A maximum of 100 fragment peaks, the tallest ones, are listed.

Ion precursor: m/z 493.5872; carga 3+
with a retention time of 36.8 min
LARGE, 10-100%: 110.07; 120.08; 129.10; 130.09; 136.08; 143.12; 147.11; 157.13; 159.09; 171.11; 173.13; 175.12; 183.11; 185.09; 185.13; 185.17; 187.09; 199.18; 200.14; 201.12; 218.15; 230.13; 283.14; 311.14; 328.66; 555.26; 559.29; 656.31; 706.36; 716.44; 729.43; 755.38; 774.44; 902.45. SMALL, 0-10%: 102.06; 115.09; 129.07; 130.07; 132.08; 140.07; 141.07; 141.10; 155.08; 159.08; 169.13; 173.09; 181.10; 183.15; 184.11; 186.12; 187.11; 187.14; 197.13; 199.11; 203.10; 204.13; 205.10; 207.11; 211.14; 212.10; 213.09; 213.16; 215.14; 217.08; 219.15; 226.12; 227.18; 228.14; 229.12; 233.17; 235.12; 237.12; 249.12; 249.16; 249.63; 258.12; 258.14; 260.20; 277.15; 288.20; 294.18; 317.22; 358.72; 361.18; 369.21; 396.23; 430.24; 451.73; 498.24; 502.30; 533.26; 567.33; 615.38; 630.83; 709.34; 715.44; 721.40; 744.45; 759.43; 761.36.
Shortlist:
- QTAIYFVTGHGER - very strong, 99%
Modified residues: none | Monoisotopic mass: 1477.7314 Da | Intensity explained: 37% | Bond coverage: 8 of 12 | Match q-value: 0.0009
Identified fragments: {"175.12": "y1", "361.18": "y3", "181.10": "y3(2+)", "498.24": "y4", "249.63": "y4(2+)", "555.26": "y5", "656.31": "y6", "328.66": "y6(2+)", "755.38": "y7", "902.45": "y8", "451.73": "y8(2+)", "533.26": "y9(2+)", "212.10": "b2-H2O", "213.09": "b2-NH3", "283.14": "b3-H2O", "396.23": "b4-H2O", "559.29": "b5-H2O", "706.36": "b6-H2O", "258.14": "internal-VTG", "102.06": "imm. E", "110.07": "imm. H", "120.08": "imm. F", "136.08": "imm. Y"}

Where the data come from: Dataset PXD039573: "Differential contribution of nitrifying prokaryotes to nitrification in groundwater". The study asks how complete ammonia oxidizers (comammox Nitrospira), ammonia-oxidizing bacteria and archaea contribute to nitrification in oligotrophic carbonate-rock groundwater with different ammonium and oxygen levels. Metaproteomics of filtered groundwater biomass from four wells (oxic and oxygen-deficient aquifers) was used to confirm in situ expression of nitrification proteins, alongside qPCR, amplicon, metagenomic and 15N-incubation data. Sample details: material: groundwater filter biomass (0.2 µm); setting: karstic carbonate rock aquifer groundwater; extract: phenol-chloroform protein extract, in-gel tryptic digest. Proteins were subjected to digestion with trypsin. MS2 spectra: HCD, acquired on Q Exactive HF.